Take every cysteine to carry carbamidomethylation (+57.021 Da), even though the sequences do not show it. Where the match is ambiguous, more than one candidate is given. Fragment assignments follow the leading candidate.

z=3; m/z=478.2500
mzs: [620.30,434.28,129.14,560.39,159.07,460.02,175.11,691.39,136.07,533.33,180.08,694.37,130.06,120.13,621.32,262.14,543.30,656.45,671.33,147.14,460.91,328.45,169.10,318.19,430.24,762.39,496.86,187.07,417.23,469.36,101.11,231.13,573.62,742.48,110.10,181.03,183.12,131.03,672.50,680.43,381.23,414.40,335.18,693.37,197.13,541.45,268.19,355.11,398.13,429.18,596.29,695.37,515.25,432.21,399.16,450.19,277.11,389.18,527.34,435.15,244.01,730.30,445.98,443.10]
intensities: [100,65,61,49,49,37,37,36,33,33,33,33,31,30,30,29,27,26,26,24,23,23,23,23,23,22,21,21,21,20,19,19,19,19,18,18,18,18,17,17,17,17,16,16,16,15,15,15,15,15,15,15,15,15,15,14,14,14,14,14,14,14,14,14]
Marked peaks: 175.11 y1 | 335.18 y2 | 434.28 y3 | 533.33 y4 | 620.30 y5 | 691.39 y6 | 762.39 y7 | 445.98 y8²⁺ | 430.24 b3 | 543.30 b4 | 671.33 b5 | 742.48 b6 | 417.23 y3-NH3 | 101.11 a1 | 159.07 W immonium | 435.15 y3 M+1 | 621.32 y5 M+1
What it could be:
1. KWDLQAASVVCR, probability 99%
Mods: only the fixed ones | Calculated mass: 1431.7293 Da | Precursor error: -0.8 ppm | Protein match: Lysyl oxidase homolog 3 (Loxl3, Q9Z175) | Protein positions: 336-347 | Observed mass: 1431.728 Da | Order not shown by the fragments: K1-D3

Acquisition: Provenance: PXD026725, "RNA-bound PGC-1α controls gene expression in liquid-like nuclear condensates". The sample comes from Mus musculus. Digestion protease: trypsin. Fragments were measured at unit resolution, so match them within 0.5 m/z.